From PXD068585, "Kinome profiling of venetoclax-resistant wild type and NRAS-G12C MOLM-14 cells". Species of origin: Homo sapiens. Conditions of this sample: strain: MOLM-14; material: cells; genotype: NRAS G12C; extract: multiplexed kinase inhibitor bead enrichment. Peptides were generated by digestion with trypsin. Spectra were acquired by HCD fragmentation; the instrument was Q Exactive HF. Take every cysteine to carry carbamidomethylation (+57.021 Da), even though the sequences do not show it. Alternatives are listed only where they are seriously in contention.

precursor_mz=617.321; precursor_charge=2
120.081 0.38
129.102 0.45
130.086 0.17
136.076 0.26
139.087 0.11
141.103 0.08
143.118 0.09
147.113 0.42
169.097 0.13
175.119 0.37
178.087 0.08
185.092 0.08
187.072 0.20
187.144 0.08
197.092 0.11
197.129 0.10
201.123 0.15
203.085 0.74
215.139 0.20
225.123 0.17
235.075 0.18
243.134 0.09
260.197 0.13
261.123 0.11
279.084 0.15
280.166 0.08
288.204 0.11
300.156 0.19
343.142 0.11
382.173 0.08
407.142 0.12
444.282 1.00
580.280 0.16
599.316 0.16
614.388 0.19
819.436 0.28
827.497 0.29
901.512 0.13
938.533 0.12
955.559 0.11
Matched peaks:
147.113 y1 +K
260.197 y2 +I
444.282 y4 +PS
614.388 y6 +GI
827.497 y9 +GGV
955.559 y10 +Q
279.084 b2 +M[+15.9949]M
407.142 b3 +Q
129.102 y1-H2O
130.086 y1-NH3
938.533 y10-NH3
343.142 b3-CH4SO
Plausible peptides:
1. M[+15.9949]MQGGVGIPSIK | low
2. MM[+15.9949]QGGVGIPSIK | low
The doubt is over which residue is modified.
Source protein: Casein kinase I isoform epsilon (CSNK1E, P49674); Taxon: Homo sapiens; Measured neutral mass: 1232.627 Da